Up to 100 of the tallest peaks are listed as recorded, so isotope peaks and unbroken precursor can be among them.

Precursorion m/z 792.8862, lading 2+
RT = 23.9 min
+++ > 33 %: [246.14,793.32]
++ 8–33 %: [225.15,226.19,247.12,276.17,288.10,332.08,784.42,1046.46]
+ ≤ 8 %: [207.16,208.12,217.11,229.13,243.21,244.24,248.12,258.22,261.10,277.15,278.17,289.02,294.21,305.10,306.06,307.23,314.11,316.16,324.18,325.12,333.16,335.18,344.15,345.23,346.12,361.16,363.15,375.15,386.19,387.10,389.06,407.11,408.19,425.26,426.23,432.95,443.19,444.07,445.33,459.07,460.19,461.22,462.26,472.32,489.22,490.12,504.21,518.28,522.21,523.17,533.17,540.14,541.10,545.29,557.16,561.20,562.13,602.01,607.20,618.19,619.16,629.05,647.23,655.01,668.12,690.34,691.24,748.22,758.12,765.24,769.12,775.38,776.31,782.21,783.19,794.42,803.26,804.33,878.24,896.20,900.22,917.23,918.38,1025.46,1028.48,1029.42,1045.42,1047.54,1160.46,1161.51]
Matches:
#1 HSVTDQNIEVTDAR | 0.99
PTMs: none
Theoretical neutral mass: 1583.7540 Da
Cleavages seen: 9 of 13
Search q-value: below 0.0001
From protein: Putative phage-related protein YobO (yobO, O34433)
Residues: 39-52
Residues the ladder does not order: H1-S2, Q6-I8, A13-R14
Explained peaks:
mz,ion
207.16,b2-H2O
225.15,b2
229.13,y2-NH3
246.14,y2
306.06,b3-H2O
324.18,b3
344.15,y3-NH3
361.16,y3
407.11,b4-H2O
425.26,b4
426.23,b4 iso1
462.26,y4
522.21,b5-H2O
540.14,b5
561.20,y5
690.34,y6
691.24,y6 iso1
765.24,b7-NH3
1028.48,y9-NH3
1045.42,y9
1160.46,y10

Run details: Organism: Bacillus subtilis subsp. subtilis NCIB 3610 = ATCC 6051 = DSM 10. Conditions of this sample: strain: NCIB 3610; material: pellicle biofilm cells; time: 32 h. The protease used was trypsin. Fragmentation = HCD. Fragments were measured at unit resolution, so match them within 0.5 m/z.